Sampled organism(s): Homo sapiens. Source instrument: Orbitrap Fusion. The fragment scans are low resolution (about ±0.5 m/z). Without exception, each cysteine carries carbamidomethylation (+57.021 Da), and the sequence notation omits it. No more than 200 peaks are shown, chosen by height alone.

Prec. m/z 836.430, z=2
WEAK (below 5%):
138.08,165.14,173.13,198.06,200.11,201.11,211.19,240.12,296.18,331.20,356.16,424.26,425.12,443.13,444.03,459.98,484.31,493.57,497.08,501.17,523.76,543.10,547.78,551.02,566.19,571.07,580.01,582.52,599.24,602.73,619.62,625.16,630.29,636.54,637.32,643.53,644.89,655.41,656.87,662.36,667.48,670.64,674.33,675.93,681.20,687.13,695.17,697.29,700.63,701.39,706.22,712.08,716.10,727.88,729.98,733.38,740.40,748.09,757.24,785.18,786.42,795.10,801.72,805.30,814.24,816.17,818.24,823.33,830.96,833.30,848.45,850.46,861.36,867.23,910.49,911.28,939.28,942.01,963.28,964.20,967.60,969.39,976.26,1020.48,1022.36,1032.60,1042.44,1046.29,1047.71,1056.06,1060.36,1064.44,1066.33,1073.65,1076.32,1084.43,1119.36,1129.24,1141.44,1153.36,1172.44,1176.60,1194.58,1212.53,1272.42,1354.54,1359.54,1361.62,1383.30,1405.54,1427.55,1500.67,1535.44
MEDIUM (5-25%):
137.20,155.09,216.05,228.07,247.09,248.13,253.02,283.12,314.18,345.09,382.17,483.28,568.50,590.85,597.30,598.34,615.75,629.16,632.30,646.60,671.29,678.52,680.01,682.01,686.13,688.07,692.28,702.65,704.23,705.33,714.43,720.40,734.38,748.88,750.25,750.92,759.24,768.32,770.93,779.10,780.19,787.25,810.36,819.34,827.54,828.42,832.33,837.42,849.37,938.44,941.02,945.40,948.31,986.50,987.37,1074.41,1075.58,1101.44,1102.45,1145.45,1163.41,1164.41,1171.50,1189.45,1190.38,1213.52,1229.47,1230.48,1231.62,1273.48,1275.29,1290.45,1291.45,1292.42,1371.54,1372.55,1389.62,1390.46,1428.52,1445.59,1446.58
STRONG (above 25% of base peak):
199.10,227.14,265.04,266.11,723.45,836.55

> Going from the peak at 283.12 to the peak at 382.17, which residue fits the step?
It works out to 99.05, which fits valine (V) (residue mass 99.07).

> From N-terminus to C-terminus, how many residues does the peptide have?
Length: 14 residues.

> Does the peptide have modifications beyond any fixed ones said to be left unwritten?
The answer is yes: a heavy SILAC label on K9 and a heavy SILAC label on K14.

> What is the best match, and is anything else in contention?
  LLSQEDHDK[+8.0142]DTVQK[+8.0142], 99%

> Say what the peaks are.
| m/z | ion |
|---|---|
| 155.09 | y1 |
| 199.10 | a2 |
| 227.14 | b2 |
| 265.04 | y2-H2O |
| 266.11 | y2-NH3 |
| 283.12 | y2 |
| 296.18 | b3-H2O |
| 314.18 | b3 |
| 382.17 | y3 |
| 424.26 | b4-H2O |
| 483.28 | y4 |
| 484.31 | y4 isotope |
| 598.34 | y5 |
| 599.24 | y5 isotope |
| 723.45 | y12++ |
| 734.38 | y6 |
| 759.24 | b13++ |
| 780.19 | y13++ |
| 805.30 | b7-H2O |
| 823.33 | b7 |
| 827.54 | precursor-H2O++ |
| 849.37 | y7 |
| 850.46 | y7 isotope |
| 938.44 | b8 |
| 939.28 | b8 isotope |
| 969.39 | y8-NH3 |
| 986.50 | y8 |
| 987.37 | y8 isotope |
| 1074.41 | b9 |
| 1075.58 | b9 isotope |
| 1101.44 | y9 |
| 1102.45 | y9 isotope |
| 1171.50 | b10-H2O |
| 1189.45 | b10 |
| 1190.38 | b10 isotope |
| 1212.53 | y10-H2O |
| 1213.52 | y10-NH3 |
| 1230.48 | y10 |
| 1371.54 | b12-H2O |
| 1372.55 | b12-H2O isotope |
| 1389.62 | b12 |
| 1390.46 | b12 isotope |
| 1445.59 | y12 |
| 1446.58 | y12 isotope |
| 1500.67 | b13-NH3 |